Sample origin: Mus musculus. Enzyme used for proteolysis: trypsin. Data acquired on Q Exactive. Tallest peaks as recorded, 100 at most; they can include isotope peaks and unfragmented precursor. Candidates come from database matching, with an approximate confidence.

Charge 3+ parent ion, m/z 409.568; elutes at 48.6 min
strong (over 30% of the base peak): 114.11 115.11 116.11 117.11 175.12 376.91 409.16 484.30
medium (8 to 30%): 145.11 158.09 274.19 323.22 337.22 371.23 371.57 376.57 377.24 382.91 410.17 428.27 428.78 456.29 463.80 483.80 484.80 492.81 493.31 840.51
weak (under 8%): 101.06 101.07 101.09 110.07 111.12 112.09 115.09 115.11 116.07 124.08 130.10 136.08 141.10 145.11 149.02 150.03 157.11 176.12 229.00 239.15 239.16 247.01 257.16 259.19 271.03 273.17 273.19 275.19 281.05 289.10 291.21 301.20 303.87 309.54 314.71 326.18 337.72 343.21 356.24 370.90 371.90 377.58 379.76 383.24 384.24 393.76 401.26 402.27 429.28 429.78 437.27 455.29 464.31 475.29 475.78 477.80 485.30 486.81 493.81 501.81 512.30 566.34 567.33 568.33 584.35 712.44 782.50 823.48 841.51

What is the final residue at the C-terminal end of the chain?
R = arginine.

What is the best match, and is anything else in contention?
[+144.1021]-QK[+144.1021]QIS[+79.9663]VR - secure, 99%

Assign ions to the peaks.
101.07 (imm(Q)); 112.09 (imm(R-NH3)); 114.11 (tag reporter); 115.11 (tag reporter); 115.11 (tag reporter); 116.11 (tag reporter); 117.11 (tag reporter); 145.11 (tag ion); 157.11 (y1-H2O); 158.09 (y1-NH3); 175.12 (y1); 176.12 (y1 iso1); 257.16 (y2-NH3); 273.17 (b1); 273.19 (b2++); 274.19 (y2); 275.19 (y2 iso1); 337.22 (b3++); 337.72 (b3++ iso1); 343.21 (y3-H3PO4); 376.91 (p-H3PO4+++); 377.24 (p-H3PO4+++ iso1); 377.58 (p-H3PO4+++ iso2); 393.76 (b4++); 401.26 (int(K[+144.1021]Q)); 428.27 (b5-H3PO4++); 428.78 (y6-H3PO4++); 429.28 (y6-H3PO4++ iso1); 429.78 (y6-H3PO4++ iso2); 456.29 (y4-H3PO4); 477.80 (b6-H3PO4++); 584.35 (y5-H3PO4)